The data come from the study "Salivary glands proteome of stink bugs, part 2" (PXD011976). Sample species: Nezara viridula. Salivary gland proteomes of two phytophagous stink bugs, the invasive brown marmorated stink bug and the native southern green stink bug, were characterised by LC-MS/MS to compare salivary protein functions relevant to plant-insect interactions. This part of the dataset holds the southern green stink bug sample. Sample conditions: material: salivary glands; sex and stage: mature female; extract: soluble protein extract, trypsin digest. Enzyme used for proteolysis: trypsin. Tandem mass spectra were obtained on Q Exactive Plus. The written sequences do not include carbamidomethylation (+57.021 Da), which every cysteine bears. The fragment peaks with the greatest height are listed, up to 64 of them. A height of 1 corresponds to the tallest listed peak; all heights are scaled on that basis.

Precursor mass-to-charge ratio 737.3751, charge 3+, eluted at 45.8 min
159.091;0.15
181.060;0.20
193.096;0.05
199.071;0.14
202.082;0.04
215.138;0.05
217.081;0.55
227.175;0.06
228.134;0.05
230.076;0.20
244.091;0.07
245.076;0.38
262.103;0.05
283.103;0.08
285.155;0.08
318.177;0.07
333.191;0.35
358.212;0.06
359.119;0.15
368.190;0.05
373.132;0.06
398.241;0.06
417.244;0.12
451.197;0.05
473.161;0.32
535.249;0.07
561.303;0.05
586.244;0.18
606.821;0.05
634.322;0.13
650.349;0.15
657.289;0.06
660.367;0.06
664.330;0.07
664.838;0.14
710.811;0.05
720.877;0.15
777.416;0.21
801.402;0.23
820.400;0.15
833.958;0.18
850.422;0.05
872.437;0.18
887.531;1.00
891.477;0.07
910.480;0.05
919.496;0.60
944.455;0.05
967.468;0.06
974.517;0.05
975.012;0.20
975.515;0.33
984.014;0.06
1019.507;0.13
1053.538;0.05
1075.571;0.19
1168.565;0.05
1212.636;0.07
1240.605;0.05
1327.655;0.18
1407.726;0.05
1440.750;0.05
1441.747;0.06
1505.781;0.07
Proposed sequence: DEQGNLLIDHSTNIVEVWK [confident, 99%]
Intensity explained: 49% | Bond coverage: 11 of 18 | From protein: NADP-dependent oxidoreductase domain-containing protein (NEZAVI_LOCUS1990, A0A9P0GYI0) | Protein's organism: Nezara viridula | Observed mass: 2209.103 Da | Order taken from the database: D1-E2, G4-N5, S11-I14, E16-V17, W18-K19
Fragment ions: imm. W (159.091), a2 (217.081), LL internal (227.175), NL internal (228.134), b2 (245.076), GNL internal (285.155), y2 (333.191), b3 (373.132), GNLL internal (398.241), y4 (561.303), y10 2+ (606.821), b6 (657.289), y5 (660.367), y11 2+ (664.330), b13-NH3 2+ (710.811), y12 2+ (720.877), y13 2+ (777.416), y14 2+ (833.958), y16-H2O 2+ (910.480), y16 2+ (919.496), y17-H2O 2+ (974.517), y17-NH3 2+ (975.012), y17-NH3 2+ isotope (975.515), y9 (1075.571), y10 (1212.636), y11 (1327.655), y12 (1440.750), y12 isotope (1441.747)
Further peaks fit a co-eluting peptide: FSASNFWVDCIK, charge 2, m/z 737.34; its peaks: y4 (535.249), y5 (634.322), y6 (820.400), y7 (967.468)